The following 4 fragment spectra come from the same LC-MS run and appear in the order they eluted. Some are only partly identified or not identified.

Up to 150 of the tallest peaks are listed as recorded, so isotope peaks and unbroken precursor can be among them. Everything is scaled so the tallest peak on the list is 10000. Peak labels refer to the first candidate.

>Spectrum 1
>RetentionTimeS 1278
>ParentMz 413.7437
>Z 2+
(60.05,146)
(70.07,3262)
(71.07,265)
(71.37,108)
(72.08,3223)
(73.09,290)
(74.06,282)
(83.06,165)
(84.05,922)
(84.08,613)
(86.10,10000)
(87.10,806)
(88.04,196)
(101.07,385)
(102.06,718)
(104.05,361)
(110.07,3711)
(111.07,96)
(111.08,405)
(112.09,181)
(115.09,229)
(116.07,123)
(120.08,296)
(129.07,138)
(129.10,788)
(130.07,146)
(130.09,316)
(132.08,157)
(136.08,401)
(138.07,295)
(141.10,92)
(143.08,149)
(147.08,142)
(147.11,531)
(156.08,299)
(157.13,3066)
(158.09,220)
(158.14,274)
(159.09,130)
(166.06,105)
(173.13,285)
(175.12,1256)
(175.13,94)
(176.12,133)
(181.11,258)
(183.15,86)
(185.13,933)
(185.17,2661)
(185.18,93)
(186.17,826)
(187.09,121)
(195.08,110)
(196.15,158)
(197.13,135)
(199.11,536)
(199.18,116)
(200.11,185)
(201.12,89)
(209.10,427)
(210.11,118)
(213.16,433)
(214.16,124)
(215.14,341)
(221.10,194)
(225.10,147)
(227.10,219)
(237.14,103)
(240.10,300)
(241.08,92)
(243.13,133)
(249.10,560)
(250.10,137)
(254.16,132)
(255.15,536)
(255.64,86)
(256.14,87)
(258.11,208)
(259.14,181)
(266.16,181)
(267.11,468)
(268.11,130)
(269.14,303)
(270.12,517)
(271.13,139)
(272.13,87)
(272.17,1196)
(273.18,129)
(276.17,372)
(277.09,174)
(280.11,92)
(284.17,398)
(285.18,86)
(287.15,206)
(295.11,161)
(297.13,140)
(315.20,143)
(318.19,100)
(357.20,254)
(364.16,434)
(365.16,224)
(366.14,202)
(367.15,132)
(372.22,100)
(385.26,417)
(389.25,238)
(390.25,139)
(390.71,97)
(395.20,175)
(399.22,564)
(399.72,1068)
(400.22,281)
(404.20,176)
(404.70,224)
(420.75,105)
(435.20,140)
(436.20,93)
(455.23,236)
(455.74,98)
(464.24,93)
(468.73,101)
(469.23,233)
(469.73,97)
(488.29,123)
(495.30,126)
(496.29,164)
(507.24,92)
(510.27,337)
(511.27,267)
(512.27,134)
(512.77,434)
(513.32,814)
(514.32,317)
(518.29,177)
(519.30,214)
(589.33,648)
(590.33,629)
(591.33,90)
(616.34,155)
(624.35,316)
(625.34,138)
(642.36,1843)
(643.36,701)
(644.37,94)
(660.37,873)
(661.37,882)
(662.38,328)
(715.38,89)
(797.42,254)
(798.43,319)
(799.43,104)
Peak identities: 70.07: imm(P); 71.07: imm(P) M+1; 84.05: imm(E-H2O); 86.10: imm(L/I); 87.10: imm(L/I) M+1; 101.07: imm(Q); 102.06: imm(E); 112.09: imm(R-NH3); 157.13: a2; 158.09: y1-NH3; 158.14: a2 M+1; 175.12: y1; 176.12: y1 M+1; 185.13: b2; 215.14: internal-LE-CO; 240.10: internal-EQ-H2O; 243.13: internal-LE; 254.16: y2-H2O; 255.15: y2-NH3; 258.11: internal-EQ; 272.17: y2; 273.18: y2 M+1; 385.26: y3; 495.30: y4-H2O; 496.29: y4-NH3; 513.32: y4; 624.35: y5-H2O; 642.36: y5; 643.36: y5 M+1; 644.37: y5 M+2
Best candidate: ALEQIPR (very strong, 99%)
Mods: none; Share of listed intensity explained: 44%; Order not shown by the fragments: A1-L2
Likely co-fragmented peptide: LVPEHAAELTR [z=3] - 213.16: b2; 276.17: y2; 389.25: y3; 518.29: y4; 589.33: y5; 660.37: y6; 797.42: y7

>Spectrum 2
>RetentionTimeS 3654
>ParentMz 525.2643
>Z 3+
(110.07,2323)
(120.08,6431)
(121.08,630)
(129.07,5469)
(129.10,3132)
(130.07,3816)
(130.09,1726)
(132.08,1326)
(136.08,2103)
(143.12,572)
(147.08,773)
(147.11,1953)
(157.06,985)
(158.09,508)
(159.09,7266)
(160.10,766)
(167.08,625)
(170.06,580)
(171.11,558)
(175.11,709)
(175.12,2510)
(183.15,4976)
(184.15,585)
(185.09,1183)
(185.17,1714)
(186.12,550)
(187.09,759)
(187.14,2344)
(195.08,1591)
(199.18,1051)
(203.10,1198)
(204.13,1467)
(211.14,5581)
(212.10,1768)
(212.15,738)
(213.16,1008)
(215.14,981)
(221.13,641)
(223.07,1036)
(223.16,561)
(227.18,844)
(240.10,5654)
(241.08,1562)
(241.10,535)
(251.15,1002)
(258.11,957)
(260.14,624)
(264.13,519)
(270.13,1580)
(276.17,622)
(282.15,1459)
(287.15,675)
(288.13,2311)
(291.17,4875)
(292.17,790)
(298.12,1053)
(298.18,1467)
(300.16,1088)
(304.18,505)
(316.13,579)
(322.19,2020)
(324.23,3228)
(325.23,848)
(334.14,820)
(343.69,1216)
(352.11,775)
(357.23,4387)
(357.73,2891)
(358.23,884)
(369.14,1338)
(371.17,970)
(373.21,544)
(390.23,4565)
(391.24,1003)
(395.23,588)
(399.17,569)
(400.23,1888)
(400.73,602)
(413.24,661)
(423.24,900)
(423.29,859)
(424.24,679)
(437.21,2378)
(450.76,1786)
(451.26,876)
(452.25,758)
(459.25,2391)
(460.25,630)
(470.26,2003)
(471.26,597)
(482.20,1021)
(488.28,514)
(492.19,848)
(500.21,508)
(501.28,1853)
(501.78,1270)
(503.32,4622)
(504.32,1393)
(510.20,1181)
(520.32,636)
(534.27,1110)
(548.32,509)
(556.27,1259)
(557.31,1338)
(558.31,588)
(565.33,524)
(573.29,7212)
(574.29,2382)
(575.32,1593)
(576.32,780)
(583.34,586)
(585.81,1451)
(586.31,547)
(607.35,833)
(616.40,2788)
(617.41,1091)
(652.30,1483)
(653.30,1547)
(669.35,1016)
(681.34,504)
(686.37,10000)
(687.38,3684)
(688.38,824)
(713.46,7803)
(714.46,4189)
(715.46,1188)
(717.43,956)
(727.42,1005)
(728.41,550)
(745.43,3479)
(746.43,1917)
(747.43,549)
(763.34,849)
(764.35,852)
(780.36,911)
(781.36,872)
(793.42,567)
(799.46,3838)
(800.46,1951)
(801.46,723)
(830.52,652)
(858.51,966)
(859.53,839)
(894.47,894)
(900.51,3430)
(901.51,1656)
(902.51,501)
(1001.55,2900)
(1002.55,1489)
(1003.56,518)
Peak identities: 110.07: imm(H); 120.08: imm(F); 121.08: imm(F) M+1; 158.09: y1-NH3; 159.09: imm(W); 160.10: imm(W) M+1; 175.12: y1; 240.10: b2-H2O; 241.08: b2-NH3; 241.10: b2-H2O M+1; 258.11: b2; 287.15: y4++; 304.18: y2-H2O; 322.19: y2; 343.69: y5++; 369.14: b3-H2O; 400.23: y6++; 400.73: y6++ M+1; 450.76: y7++; 451.26: y7++ M+1; 459.25: y3; 460.25: y3 M+1; 501.28: y8++; 501.78: y8++ M+1; 556.27: y4-NH3; 573.29: y4; 574.29: y4 M+1; 585.81: y9-NH3++; 586.31: y9-NH3++ M+1; 669.35: y5-NH3; 686.37: y5; 687.38: y5 M+1; 688.38: y5 M+2; 799.46: y6; 800.46: y6 M+1; 801.46: y6 M+2; 900.51: y7; 901.51: y7 M+1; 902.51: y7 M+2; 1001.55: y8; 1002.55: y8 M+1; 1003.56: y8 M+2
Best candidate: EQEWTTIINHFR (very strong, 99%)
Mods: none; Share of listed intensity explained: 37%; Order not shown by the fragments: E1-Q2, E3-W4
Likely co-fragmented peptide: KFPTTLGLPLIVSGK [z=3] - 147.11: y1; 204.13: y2; 291.17: y3; 390.23: y4; 503.32: y5; 575.32: b5; 616.40: y6; 713.46: y7; 745.43: b7; 858.51: b8

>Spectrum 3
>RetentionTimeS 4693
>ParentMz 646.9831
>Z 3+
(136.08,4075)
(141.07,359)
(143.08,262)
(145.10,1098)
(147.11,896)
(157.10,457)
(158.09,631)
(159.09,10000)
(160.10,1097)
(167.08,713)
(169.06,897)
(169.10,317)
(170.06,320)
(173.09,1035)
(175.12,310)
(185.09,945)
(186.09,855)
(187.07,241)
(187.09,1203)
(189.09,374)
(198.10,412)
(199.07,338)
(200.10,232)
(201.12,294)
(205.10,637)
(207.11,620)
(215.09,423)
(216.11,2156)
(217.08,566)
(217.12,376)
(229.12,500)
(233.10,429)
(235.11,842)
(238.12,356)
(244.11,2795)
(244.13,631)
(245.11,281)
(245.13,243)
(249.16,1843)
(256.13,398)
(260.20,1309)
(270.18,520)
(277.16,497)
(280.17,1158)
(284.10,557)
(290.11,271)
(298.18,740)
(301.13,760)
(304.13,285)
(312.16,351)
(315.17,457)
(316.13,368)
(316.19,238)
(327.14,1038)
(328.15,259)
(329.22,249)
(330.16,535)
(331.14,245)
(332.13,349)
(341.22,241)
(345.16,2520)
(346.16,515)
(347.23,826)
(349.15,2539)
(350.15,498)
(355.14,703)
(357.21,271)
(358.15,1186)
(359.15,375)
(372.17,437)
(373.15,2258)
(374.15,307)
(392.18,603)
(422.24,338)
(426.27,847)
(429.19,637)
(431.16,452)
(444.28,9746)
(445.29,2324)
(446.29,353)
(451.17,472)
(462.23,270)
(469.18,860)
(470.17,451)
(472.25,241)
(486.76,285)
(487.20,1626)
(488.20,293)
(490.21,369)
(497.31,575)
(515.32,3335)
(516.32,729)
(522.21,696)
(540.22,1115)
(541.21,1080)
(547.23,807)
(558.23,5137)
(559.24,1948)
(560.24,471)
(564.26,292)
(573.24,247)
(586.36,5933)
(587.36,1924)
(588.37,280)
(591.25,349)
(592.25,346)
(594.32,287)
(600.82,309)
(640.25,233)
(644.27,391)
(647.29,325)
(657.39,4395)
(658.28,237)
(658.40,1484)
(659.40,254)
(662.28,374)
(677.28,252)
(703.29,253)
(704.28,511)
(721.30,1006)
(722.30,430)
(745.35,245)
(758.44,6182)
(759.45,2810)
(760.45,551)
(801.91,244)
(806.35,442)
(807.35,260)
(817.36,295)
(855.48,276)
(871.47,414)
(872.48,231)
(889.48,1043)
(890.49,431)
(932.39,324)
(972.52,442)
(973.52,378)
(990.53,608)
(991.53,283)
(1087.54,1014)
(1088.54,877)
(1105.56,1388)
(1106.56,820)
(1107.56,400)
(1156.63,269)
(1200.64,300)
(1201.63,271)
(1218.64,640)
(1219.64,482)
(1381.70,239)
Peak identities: 136.08: imm(Y); 143.08: internal-AA; 145.10: internal-TA-CO; 147.11: y1; 157.10: internal-PS-CO; 158.09: internal-NA-CO; 159.09: imm(W); 160.10: imm(W) M+1; 167.08: internal-PS-H2O; 169.06: b2-H2O; 169.10: internal-AP; 173.09: internal-TA; 185.09: internal-PS; 186.09: internal-NA; 187.07: b2; 189.09: internal-DT-CO; 199.07: internal-DT-H2O; 201.12: internal-SI; 205.10: internal-TM-CO; 207.11: internal-AY-CO; 215.09: internal-TM-H2O; 216.11: internal-GW-CO; 217.08: internal-DT; 217.12: internal-GW-CO M+1; 229.12: internal-ID; 233.10: internal-TM; 235.11: internal-AY; 238.12: internal-APS-H2O; 244.11: internal-GW; 244.13: internal-TAA; 245.11: internal-GW M+1; 245.13: internal-TAA M+1; 249.16: y5-H2O++; 256.13: internal-APS; 260.20: y2; 277.16: internal-YI; 280.17: internal-PSI-H2O; 298.18: internal-PSI; 301.13: internal-WN; 304.13: internal-MTA; 312.16: internal-IDT-H2O; 315.17: internal-TAAA; 329.22: y3-H2O; 330.16: internal-IDT; 345.16: a3; 346.16: a3 M+1; 347.23: y3; 349.15: internal-NAY; 350.15: internal-NAY M+1; 355.14: b3-H2O; 358.15: internal-GWN; 359.15: internal-GWN M+1; 372.17: internal-WNA; 373.15: b3; 374.15: b3 M+1; 392.18: internal-YID; 426.27: y4-H2O; 429.19: internal-GWNA; 444.28: y4; 445.29: y4 M+1; 446.29: y4 M+2; 462.23: internal-NAYI; 469.18: b4-H2O; 470.17: b4-NH3; 486.76: y10-H2O++; 487.20: b4; 488.20: b4 M+1; 497.31: y5-H2O; 515.32: y5; 516.32: y5 M+1; 540.22: b5-H2O; 541.21: b5-NH3; 558.23: b5; 559.24: b5 M+1; 560.24: b5 M+2; 586.36: y6; 587.36: y6 M+1; 588.37: y6 M+2; 600.82: y12-H2O++; 657.39: y7; 658.40: y7 M+1; 659.40: y7 M+2; 703.29: b6-H2O; 721.30: b6; 722.30: b6 M+1; 758.44: y8; 759.45: y8 M+1; 760.45: y8 M+2; 817.36: b7-NH3; 871.47: y9-H2O; 872.48: y9-H2O M+1; 889.48: y9; 890.49: y9 M+1; 932.39: b8-NH3; 972.52: y10-H2O; 990.53: y10; 991.53: y10 M+1; 1087.54: y11-H2O; 1088.54: y11-H2O M+1; 1105.56: y11; 1106.56: y11 M+1; 1107.56: y11 M+2; 1200.64: y12-H2O; 1201.63: y12-H2O M+1; 1218.64: y12; 1219.64: y12 M+1; 1381.70: y13
Best candidate: [Acetyl]-SGWNAYIDTMTAAAPSIK (very strong, 99%)
Mods: acetylation on the N-terminus; Share of listed intensity explained: 88%; Order not shown by the fragments: S1-G2

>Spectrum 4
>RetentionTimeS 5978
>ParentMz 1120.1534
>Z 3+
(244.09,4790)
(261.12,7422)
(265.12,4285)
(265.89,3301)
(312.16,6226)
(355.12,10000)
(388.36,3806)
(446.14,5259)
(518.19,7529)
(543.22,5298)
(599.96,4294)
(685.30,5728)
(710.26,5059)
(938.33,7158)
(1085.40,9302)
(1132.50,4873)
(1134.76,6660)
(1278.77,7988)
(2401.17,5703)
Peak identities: 244.09: y2-NH3; 261.12: y2; 312.16: internal-PVD; 446.14: b4; 543.22: internal-PVDC[Carbamidomethyl]A; 938.33: b8; 1085.40: b9
Best candidate: [Gln->pyro-Glu]-QSSC[Carbamidomethyl]YSNQFVPVDC[Carbamidomethyl]AAAFGNEYITYIENQ (weak, 60%) or other (weak, 40%)

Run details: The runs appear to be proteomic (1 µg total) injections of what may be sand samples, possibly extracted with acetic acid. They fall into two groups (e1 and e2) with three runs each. The protein sample was treated with trypsin for digestion. Fragmentation | HCD.